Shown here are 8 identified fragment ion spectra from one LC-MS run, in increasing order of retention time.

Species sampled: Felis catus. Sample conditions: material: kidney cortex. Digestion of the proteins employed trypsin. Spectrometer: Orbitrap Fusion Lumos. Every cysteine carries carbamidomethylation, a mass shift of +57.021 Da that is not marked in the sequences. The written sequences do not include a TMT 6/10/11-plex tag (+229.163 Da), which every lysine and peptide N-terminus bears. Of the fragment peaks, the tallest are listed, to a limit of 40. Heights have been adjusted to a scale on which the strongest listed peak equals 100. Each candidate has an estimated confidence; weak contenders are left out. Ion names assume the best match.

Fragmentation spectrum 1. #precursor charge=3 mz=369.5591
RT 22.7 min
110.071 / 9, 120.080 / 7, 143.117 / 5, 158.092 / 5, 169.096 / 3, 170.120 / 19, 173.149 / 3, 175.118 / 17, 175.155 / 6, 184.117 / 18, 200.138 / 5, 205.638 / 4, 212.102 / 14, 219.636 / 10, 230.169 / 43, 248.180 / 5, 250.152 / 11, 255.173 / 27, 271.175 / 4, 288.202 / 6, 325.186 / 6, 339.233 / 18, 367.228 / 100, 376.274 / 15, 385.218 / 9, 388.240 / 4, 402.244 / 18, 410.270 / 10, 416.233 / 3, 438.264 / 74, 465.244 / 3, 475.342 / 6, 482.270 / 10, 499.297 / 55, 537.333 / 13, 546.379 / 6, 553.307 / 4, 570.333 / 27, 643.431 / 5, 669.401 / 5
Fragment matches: b1 = 367.228 | b2 = 438.264 | y4 = 499.297 | tag ion = 230.169 | y5 = 570.333 | a1 = 339.233 | y3 = 402.244 | b1++ = 184.117 | y1 = 175.118 | int. PN = 212.102 | b3 = 537.333 | y4++ = 250.152 | y4-NH3 = 482.270 | b2++ = 219.636 | a2 = 410.270 | y3-NH3 = 385.218 | imm(H) = 110.071 | int. PNL = 325.186 | y2 = 288.202 | y6 = 669.401 | y1-NH3 = 158.092 | y2-NH3 = 271.175 | y5-NH3 = 553.307 | int. AP = 169.096
ID: HAVAPNLR [high, 99%]
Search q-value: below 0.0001

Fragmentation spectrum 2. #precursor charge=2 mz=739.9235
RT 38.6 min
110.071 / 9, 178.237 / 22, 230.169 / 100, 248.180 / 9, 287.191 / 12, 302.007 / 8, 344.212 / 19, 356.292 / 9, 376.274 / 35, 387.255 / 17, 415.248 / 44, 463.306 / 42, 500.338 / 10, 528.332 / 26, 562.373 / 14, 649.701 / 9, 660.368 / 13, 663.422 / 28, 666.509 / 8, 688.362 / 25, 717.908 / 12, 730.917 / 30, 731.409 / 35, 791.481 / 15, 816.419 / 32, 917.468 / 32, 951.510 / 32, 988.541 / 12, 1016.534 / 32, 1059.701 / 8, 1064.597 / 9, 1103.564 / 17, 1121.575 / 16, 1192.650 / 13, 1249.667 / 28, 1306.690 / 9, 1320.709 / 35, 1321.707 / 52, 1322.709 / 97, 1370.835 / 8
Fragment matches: tag ion = 230.169 | b3 = 415.248 | y2 = 463.306 | precursor-NH3++ = 731.409 | y1 = 376.274 | b7 = 917.468 | y6 = 951.510 | b6 = 816.419 | b8 = 1016.534 | precursor-H2O++ = 730.917 | y4 = 663.422 | b4 = 528.332 | b5 = 688.362 | b2 = 344.212 | a3 = 387.255 | b9 = 1103.564 | y5 = 791.481 | y3 = 562.373 | y9 = 1192.650 | a5 = 660.368 | b1 = 287.191 | a8 = 988.541 | a4 = 500.338 | y7 = 1064.597
ID: GGALCQTVSK [high, 99%]
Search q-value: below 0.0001

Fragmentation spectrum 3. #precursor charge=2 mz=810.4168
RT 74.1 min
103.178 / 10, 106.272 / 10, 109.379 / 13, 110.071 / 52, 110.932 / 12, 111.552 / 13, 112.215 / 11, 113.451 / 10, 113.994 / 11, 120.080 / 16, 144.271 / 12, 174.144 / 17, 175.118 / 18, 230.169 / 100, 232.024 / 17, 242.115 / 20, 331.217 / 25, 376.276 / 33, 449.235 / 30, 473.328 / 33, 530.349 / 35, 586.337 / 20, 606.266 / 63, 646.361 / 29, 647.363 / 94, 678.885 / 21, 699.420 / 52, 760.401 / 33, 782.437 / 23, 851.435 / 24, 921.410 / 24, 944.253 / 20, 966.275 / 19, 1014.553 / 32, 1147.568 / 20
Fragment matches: tag ion = 230.169 | y5 = 606.266 | b4 = 699.420 | b7 = 1014.553 | a1 = 331.217 | y8 = 921.410 | b3 = 586.337 | y10 = 1147.568 | y1 = 175.118
ID: ENLLLSDSPSCR [fairly high, 90%]
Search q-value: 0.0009

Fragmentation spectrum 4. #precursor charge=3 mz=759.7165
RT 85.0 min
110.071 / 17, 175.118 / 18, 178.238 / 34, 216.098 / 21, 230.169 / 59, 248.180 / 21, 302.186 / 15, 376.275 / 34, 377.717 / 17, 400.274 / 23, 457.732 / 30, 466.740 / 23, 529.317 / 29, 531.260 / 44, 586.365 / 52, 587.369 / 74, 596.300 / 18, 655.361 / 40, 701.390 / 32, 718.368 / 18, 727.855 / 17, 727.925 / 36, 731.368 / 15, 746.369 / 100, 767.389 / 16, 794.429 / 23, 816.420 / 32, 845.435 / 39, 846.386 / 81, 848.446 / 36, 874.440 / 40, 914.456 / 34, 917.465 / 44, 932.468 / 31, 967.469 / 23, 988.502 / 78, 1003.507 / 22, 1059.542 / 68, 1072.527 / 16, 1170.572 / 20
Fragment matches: b5 = 746.369 | y9 = 988.502 | y10 = 1059.542 | tag ion = 230.169 | y5 = 586.365 | y8 = 917.465 | b6 = 845.435 | b7-H2O = 914.456 | y7 = 816.420 | y6 = 701.390 | b7 = 932.468 | b3 = 529.317 | b2 = 400.274 | b8 = 1003.507 | int. SQ = 216.098 | y11-NH3 = 1170.572 | y1 = 175.118 | a5 = 718.368 | b9-H2O = 1072.527
ID: AVEGCVSASQAATDDGQLLR [high, 99%]
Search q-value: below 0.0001

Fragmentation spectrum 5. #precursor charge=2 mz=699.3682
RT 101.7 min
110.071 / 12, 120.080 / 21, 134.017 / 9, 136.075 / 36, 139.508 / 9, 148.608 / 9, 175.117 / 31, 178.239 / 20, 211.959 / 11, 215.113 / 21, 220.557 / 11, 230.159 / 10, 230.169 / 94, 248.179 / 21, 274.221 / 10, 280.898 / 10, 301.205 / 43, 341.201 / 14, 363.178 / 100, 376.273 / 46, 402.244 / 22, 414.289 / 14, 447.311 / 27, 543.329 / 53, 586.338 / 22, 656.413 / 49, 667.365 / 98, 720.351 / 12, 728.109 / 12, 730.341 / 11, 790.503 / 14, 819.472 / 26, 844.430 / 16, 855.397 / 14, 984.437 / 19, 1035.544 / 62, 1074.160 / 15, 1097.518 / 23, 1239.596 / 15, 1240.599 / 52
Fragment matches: y3 = 363.178 | tag ion = 230.169 | b7 = 1035.544 | b3 = 543.329 | b4 = 656.413 | b1 = 301.205 | imm(Y) = 136.075 | y1 = 175.117 | b5 = 819.472 | y9 = 1097.518 | y2-NH3 = 215.113 | y8 = 984.437 | b2 = 414.289 | y7 = 855.397
ID: AIEIYTDMGR [high, 99%]
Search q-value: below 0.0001

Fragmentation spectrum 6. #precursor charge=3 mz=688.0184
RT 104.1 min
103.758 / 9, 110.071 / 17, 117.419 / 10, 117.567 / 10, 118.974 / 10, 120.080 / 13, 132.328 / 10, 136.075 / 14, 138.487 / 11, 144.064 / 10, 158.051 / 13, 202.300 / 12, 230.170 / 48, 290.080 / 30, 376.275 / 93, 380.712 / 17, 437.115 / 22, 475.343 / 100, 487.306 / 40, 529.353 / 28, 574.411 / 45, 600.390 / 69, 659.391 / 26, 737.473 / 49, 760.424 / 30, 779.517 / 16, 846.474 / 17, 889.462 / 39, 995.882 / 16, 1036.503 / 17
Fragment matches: y2 = 475.343 | y1 = 376.275 | b4 = 600.390 | y4 = 737.473 | tag ion = 230.170 | y3 = 574.411 | b3 = 487.306 | b6 = 889.462 | b5 = 760.424 | int. CE = 290.080 | int. CEM[+15.9949] = 437.115 | b7 = 1036.503 | imm(Y) = 136.075
ID: ASVLCEM[+15.9949]CEYVVK [high, 99%]
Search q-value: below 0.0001

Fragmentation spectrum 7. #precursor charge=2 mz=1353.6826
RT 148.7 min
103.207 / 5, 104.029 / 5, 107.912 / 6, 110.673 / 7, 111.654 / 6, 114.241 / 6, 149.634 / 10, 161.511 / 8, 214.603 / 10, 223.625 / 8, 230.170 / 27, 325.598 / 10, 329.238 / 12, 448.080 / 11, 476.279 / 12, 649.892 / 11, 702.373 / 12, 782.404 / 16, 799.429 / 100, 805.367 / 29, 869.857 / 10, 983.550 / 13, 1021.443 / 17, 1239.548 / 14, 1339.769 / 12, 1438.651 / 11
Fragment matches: y7 = 799.429 | b5 = 805.367 | tag ion = 230.170 | b7 = 1021.443 | y7-NH3 = 782.404 | b9 = 1239.548 | y9 = 983.550 | y6 = 702.373 | y13 = 1339.769 | y4 = 476.279 | b1 = 329.238 | b11 = 1438.651
ID: VNCSDSEFAQALTAAIPPESLTR [fairly high, 90%]
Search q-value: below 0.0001

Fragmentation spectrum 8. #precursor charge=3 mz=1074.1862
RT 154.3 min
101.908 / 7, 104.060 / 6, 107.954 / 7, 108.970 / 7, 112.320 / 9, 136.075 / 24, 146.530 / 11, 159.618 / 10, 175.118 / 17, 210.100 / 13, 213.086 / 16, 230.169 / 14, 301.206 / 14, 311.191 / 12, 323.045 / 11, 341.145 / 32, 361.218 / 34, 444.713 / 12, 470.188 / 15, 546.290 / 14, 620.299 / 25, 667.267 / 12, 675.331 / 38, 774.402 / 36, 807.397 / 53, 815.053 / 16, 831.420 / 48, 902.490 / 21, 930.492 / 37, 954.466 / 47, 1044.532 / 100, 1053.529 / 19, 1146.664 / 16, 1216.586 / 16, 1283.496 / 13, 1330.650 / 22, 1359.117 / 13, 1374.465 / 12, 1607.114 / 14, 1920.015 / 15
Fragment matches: b8 = 1044.532 | y7 = 807.397 | b6 = 831.420 | y8 = 954.466 | b4 = 675.331 | b7 = 930.492 | b5 = 774.402 | y3 = 361.218 | int. PDQ = 341.145 | imm(Y) = 136.075 | y11 = 1330.650 | a7 = 902.490 | y9 = 1053.529 | y1 = 175.118 | int. PD = 213.086 | y10 = 1216.586 | int. PDQE = 470.188 | b1 = 301.206 | b3 = 546.290 | tag ion = 230.169
ID: AMNEVGVNPDQETYINYVFPSFDSVR [high, 99%]
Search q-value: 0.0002